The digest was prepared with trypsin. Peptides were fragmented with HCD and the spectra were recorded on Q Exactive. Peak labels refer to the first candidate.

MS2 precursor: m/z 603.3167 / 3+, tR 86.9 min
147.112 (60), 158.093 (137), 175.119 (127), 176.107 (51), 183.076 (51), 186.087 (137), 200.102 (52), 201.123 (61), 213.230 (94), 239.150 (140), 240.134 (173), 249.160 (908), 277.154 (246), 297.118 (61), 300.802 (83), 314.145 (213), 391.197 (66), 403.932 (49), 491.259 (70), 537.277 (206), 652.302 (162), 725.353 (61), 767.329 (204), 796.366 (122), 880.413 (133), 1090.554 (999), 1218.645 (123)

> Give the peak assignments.
y1 +R at 175.12 | y4 +SQF at 537.28 | y5 +D at 652.30 | y6 +D at 767.33 | y7 +L at 880.41 | y9 +PL at 1090.55 | y10 +K at 1218.65 | b2 +YL at 277.15 | b3 +N at 391.20 | y1-NH3 at 158.09 | a2 at 249.16 | NA internal at 186.09 | AQ internal at 200.10 | NAQ internal at 314.15

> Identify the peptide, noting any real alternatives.
YLNAQKPLLDDSQFR
Estimated probability: 99%

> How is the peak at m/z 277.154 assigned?
Identity of m/z 277.154: b2 - the first 2 residues (YL), charge 1+.

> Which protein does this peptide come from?
Carnitine O-palmitoyltransferase 2, mitochondrial (Cpt2, P18886), residues 64 to 78.

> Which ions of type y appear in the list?
y1, y4, y5, y6, y7, y9 and y10.